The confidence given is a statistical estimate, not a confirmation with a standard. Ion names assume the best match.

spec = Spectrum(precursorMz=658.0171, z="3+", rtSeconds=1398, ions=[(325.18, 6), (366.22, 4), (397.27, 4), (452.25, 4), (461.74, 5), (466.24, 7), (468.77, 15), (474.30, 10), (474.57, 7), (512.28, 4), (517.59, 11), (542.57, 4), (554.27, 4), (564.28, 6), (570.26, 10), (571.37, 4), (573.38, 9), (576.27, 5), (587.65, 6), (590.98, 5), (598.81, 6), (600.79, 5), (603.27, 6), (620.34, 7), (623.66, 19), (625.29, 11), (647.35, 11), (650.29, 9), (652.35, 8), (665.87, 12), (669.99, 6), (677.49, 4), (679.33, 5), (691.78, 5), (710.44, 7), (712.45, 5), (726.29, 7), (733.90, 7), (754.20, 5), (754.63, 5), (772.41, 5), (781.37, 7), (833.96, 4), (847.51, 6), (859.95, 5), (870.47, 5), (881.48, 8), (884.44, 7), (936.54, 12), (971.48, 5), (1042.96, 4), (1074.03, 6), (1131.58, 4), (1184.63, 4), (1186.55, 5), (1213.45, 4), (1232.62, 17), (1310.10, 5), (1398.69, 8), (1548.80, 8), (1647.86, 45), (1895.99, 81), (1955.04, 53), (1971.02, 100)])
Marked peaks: y4 474.30, y5 573.38, y6 710.44, y8 936.54, y8^2+ 468.77, y9^2+ 512.28, y12^2+ 665.87, y13 1548.80, y14 1647.86, y15^3+ 587.65, b3 325.18, b5-NH3 625.29, b8-H2O^2+ 466.24, precursor-NH3^3+ 652.35, int VW(+31.99)VH 554.27
Assignment: NPLVW(+31.99)VHASPEHVVVTR
Estimated confidence: 90%
Chemical formula: C89H138N26O25
Theoretical neutral mass: 1971.0326 Da
Mass error: -1.6 ppm
Explained intensity: 24%
Cleavages seen: 9 of 16
Measured neutral mass: 1971.029 Da

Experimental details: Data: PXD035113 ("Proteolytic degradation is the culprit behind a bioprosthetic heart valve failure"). The sample under study is from Homo sapiens. Proteolysis: trypsin. The mass spectrometer used for acquisition was maXis.